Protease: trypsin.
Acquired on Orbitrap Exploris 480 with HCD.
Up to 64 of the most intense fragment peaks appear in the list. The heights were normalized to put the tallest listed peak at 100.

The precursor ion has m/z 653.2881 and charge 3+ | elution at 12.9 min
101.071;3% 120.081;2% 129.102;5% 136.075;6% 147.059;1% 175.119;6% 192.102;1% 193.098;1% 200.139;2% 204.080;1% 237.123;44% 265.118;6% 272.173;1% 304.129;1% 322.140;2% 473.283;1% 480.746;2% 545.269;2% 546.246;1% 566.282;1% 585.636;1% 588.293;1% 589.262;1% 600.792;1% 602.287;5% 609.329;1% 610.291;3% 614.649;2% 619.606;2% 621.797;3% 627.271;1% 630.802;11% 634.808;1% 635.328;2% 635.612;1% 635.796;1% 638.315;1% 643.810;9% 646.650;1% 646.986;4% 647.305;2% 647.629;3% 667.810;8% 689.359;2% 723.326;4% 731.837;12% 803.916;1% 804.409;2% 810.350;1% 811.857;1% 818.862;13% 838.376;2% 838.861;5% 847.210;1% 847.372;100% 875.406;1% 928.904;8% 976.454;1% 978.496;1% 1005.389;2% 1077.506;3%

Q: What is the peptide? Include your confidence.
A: {"TYGC[+71.0371]QMNERDSEQVAR": 0.90}

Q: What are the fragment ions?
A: 101.071 immonium Q, 136.075 immonium Y, 175.119 y1, 237.123 a2, 265.118 b2, 304.129 b3-18, 322.140 b3, 473.283 y4, 480.746 y8(2+), 545.269 y9(2+), 546.246 y13(3+), 602.287 y10(2+), 619.606 y15(3+), 667.810 y11(2+), 689.359 y6, 723.326 y12-17(2+), 731.837 y12(2+), 810.350 y13-17(2+), 818.862 y13(2+), 838.861 y14-17(2+), 847.372 y14(2+), 928.904 y15(2+)